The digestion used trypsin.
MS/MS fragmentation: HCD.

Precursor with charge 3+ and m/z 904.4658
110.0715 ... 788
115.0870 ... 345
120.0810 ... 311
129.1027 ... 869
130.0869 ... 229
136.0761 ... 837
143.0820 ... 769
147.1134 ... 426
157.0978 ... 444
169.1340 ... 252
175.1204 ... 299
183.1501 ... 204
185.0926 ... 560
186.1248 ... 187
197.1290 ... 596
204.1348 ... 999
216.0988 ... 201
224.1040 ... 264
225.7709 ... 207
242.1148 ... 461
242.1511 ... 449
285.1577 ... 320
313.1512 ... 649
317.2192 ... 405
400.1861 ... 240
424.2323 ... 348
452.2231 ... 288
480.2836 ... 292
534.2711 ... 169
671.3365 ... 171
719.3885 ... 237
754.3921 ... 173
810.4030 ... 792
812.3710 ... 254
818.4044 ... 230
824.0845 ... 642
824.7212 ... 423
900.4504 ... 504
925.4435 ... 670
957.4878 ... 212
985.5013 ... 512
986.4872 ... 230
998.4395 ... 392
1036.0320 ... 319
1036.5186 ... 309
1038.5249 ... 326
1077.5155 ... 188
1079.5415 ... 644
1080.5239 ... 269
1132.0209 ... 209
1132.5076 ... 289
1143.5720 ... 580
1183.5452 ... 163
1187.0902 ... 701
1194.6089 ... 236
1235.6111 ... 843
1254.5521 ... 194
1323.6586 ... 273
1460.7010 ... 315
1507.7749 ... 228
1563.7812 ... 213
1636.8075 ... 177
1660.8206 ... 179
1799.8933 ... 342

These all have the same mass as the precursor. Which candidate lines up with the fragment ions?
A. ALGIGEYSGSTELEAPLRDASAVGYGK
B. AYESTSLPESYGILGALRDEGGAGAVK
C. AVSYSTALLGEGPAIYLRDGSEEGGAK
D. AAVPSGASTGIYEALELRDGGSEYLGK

Option D. In terms of matched b and y ions, the counts are 4 for A, 2 for B, 2 for C and 19 for D.

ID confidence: strong
Interpreted peaks: 115.09 is a2; 129.10 is y1-H2O; 130.09 is y1-NH3; 136.08 is imm Y; 143.08 is b2; 147.11 is y1; 157.10 is int PS-CO; 169.13 is int VP-CO; 185.09 is int PS; 186.12 is y2-H2O; 197.13 is int VP; 204.13 is y2; 216.10 is int SGA; 224.10 is int PSG-H2O; 242.11 is int PSG; 242.15 is b3; 313.15 is int PSGA; 317.22 is y3; 400.19 is int PSGAS; 480.28 is y4; 754.39 is y14++; 810.40 is y8; 900.45 is y16++; 985.50 is y18++; 1036.03 is y19++; 1079.54 is y20++; 1143.57 is y22++; 1187.09 is y23++; 1194.61 is y11; 1235.61 is y24++; 1323.66 is y12; 1507.77 is y14; 1799.89 is y16